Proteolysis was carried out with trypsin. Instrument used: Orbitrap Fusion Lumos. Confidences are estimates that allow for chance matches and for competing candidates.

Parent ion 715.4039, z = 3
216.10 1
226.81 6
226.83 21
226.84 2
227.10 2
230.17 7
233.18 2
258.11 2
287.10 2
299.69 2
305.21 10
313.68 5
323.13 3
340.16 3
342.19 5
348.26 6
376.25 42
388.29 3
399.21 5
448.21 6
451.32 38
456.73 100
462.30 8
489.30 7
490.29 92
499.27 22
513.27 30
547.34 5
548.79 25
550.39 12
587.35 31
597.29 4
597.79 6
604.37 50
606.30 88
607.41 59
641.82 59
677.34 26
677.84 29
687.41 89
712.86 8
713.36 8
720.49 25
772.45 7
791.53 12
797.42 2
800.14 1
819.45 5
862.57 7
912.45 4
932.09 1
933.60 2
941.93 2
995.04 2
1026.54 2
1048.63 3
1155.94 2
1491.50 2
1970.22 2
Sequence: (tmtpro)-PSHGNDIADAAALGVK(tmtpro) - 99%
Modified residues: a TMTpro tag on the N-terminus and a TMTpro tag on K16
Chemical formula: C81[13C]14H156N22[15N]4O29
Calculated monoisotopic mass: 2143.1883 Da
Precursor mass error: +0.7 ppm
Explained intensity: 59%
Bonds covered: 14 of 15
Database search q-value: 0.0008
Species: Bdellovibrio bacteriovorus
Precursor neutral mass: 2143.190 Da
Order not fixed by the main ion series: P1-S2
Peak identities:
216.10 1 unknown
226.81 6 unknown
226.83 21 unknown
226.84 2 unknown
227.10 2 unknown
230.17 7 unknown
233.18 2 unknown
258.11 2 int. ADA
287.10 2 int. GND
299.69 2 unknown
305.21 10 whole tag
313.68 5 b3++
323.13 3 unknown
340.16 3 unknown
342.19 5 b4++
348.26 6 unknown
376.25 42 unknown
388.29 3 unknown
399.21 5 b5++
448.21 6 b6-NH3++
451.32 38 y1
456.73 100 b6++
462.30 8 unknown
489.30 7 b2
490.29 92 unknown
499.27 22 unknown
513.27 30 b7++
547.34 5 unknown
548.79 25 b8++
550.39 12 y2
587.35 31 unknown
597.29 4 b9-H2O++
597.79 6 b9-NH3++
604.37 50 unknown
606.30 88 b9++
607.41 59 y3
641.82 59 b10++
677.34 26 b11++
677.84 29 b11++ iso1
687.41 89 unknown
712.86 8 b12++
713.36 8 b12++ iso1
720.49 25 y4
772.45 7 unknown
791.53 12 y5
797.42 2 b5
800.14 1 unknown
819.45 5 y14-H2O++
862.57 7 y6
912.45 4 b6
932.09 1 unknown
933.60 2 y7
941.93 2 unknown
995.04 2 unknown
1026.54 2 unknown
1048.63 3 y8
1155.94 2 unknown
1491.50 2 unknown
1970.22 2 unknown